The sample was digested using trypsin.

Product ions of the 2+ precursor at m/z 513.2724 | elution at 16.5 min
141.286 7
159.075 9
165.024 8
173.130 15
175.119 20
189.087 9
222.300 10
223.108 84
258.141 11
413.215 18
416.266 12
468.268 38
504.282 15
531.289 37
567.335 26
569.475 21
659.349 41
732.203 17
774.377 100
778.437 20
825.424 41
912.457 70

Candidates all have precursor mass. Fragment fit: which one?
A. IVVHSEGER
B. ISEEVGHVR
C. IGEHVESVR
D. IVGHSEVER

B, namely ISEEVGHVR. The b and y ions that match come to 2 for A, 6 for B, 2 for C and 2 for D.

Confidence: confident, 99%
Marked peaks:
m/z 175.119: y1
m/z 468.268: y4
m/z 567.335: y5
m/z 825.424: y7
m/z 413.215: y7++
m/z 912.457: y8
m/z 173.130: a2